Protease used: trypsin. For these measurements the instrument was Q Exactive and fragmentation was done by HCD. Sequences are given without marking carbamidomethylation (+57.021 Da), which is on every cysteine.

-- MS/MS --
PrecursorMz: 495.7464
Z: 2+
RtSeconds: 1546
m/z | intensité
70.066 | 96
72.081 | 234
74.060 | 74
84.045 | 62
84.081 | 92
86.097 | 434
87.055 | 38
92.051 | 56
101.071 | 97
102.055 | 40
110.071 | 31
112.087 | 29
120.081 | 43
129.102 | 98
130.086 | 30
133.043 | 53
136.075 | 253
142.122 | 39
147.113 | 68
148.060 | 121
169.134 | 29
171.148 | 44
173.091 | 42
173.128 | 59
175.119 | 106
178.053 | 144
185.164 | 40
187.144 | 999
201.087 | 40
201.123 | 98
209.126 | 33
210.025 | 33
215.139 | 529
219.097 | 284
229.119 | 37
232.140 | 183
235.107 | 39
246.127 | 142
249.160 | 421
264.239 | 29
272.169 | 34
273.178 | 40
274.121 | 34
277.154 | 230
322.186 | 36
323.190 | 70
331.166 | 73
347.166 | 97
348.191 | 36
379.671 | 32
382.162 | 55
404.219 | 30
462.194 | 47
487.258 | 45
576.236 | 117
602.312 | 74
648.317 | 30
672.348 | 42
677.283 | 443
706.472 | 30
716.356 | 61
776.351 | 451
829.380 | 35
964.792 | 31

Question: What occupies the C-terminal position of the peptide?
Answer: Arginine [R].

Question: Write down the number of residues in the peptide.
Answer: Residues: 9.

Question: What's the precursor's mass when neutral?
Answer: Computed: 989.478 Da. Method: (m/z − 1.00728) × 2.

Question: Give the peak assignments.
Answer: 72.081 (Imm-V); 74.060 (a1); 86.097 (Imm-L/I); 87.055 (Imm-N); 112.087 (Imm-R-NH3); 173.128 (internal VT-CO); 175.119 (y1); 187.144 (a2); 201.123 (internal VT); 215.139 (b2); 232.140 (y2); 347.166 (y3); 379.671 (y7-H2O^2); 462.194 (y4); 576.236 (y5); 677.283 (y6); 776.351 (y7)

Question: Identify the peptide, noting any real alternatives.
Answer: TLVTNDDGR
How sure: 99%